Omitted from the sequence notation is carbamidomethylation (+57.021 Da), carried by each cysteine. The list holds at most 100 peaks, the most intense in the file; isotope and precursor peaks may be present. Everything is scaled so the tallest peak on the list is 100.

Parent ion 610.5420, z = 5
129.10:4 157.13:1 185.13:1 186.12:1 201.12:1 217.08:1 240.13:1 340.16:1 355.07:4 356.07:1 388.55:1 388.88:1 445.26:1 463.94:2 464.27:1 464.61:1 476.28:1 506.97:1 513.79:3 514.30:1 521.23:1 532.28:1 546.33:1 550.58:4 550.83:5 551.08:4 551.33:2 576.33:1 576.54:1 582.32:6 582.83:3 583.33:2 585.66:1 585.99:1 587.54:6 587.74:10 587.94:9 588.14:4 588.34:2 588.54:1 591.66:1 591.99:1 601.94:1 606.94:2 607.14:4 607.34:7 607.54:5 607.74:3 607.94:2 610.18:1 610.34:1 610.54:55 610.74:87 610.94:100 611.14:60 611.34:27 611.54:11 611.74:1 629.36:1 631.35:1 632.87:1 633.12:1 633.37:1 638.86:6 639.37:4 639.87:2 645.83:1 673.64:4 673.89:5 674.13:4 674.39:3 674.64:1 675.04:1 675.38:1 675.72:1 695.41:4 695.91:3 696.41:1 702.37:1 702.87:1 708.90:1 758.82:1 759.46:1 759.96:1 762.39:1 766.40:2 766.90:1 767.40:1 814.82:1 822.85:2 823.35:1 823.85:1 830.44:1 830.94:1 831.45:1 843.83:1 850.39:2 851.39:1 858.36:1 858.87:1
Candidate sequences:
1. DGGKYSLEQRGVLQKLIHHRKETLSR [99%]
Monoisotopic mass: 3047.6741 Da; Mass error: -0.2 ppm; Matched intensity: 79%; Bonds covered: 12 of 25; From protein: NCK-interacting protein with SH3 domain (NCKIPSD, Q9NZQ3); Neutral mass: 3047.674 Da; Order not fixed by the main ion series: G2-Y5, S6-E8, Q9-V12, R20-E22, T23-R26
Peak identities: b4-H2O at 340.16, y9+++ at 388.55, y9+++ 13C at 388.88, y7++ at 445.26, y11+++ at 463.94, y11+++ 13C at 464.27, y11+++ 13C2 at 464.61, y4 at 476.28, y8++ at 513.79, y8++ 13C at 514.30, b5 at 521.23, y9++ at 582.32, y9++ 13C at 582.83, y9++ 13C2 at 583.33, y25^5 at 587.54, y25^5 13C at 587.74, y25^5 13C2 at 587.94, y25^5 13C3 at 588.14, b16+++ at 591.66, b16+++ 13C at 591.99, p-H2O^5 at 606.94, p-NH3^5 at 607.14, p-NH3^5 13C at 607.34, p-NH3^5 13C2 at 607.54, p-NH3^5 13C3 at 607.74, p^5 at 610.54, p^5 13C at 610.74, p^5 13C2 at 610.94, p^5 13C3 at 611.14, b17+++ at 629.36, y10++ at 638.86, y10++ 13C at 639.37, y10++ 13C2 at 639.87, b12++ at 645.83, b18+++ at 675.04, b18+++ 13C at 675.38, b18+++ 13C2 at 675.72, y11++ at 695.41, y11++ 13C at 695.91, y11++ 13C2 at 696.41, b13++ at 702.37, b13++ 13C at 702.87, y12++ at 759.46, y12++ 13C at 759.96, b14++ at 766.40, b14++ 13C at 766.90, b14++ 13C2 at 767.40, b15++ at 830.44, b15++ 13C at 830.94, b15++ 13C2 at 831.45, b8 at 850.39, b8 13C at 851.39

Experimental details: This sample is of Homo sapiens origin. Digestion protease: trypsin. Frag. method: HCD.